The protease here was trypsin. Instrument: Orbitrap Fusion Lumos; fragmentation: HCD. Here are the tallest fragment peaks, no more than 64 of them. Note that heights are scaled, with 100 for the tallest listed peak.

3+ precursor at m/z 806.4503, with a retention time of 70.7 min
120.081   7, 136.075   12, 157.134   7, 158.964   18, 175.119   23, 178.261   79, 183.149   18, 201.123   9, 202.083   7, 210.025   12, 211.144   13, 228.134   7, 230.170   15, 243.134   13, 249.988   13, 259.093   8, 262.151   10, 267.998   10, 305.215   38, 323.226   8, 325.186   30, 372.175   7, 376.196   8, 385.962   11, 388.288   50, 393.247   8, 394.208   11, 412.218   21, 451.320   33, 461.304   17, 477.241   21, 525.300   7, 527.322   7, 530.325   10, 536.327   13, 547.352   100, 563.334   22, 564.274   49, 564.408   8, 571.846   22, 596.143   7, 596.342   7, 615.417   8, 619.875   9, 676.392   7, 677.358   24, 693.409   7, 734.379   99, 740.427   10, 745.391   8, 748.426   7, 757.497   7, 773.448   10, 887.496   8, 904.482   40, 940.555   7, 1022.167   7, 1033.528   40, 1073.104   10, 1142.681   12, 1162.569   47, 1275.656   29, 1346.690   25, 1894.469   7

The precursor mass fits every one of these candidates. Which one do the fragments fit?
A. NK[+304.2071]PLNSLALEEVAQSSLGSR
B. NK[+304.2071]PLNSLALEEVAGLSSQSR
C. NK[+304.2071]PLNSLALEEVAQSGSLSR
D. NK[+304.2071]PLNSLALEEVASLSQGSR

Candidate B.

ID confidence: very strong
Explained peaks: 175.119 is y1 | 183.149 is internal-PL-CO | 201.123 is internal-SL | 202.083 is internal-NS | 211.144 is internal-PL | 228.134 is internal-LN | 243.134 is internal-LE | 259.093 is internal-EE | 262.151 is y2 | 305.215 is intact tag | 325.186 is internal-PLN | 372.175 is internal-LEE | 394.208 is y8-H2O^2 | 412.218 is internal-PLNS | 477.241 is y4 | 525.300 is internal-PLNSL | 527.322 is b7-H2O^2 | 530.325 is b2-NH3 | 536.327 is b7^2 | 547.352 is b2 | 563.334 is b8-NH3^2 | 564.274 is y5 | 571.846 is b8^2 | 596.342 is internal-PLNSLA | 619.875 is b9-NH3^2 | 677.358 is y6 | 734.379 is y7 | 748.426 is b11-H2O^2 | 904.482 is y9 | 940.555 is b6-H2O | 1033.528 is y10 | 1142.681 is b8 | 1162.569 is y11 | 1275.656 is y12 | 1346.690 is y13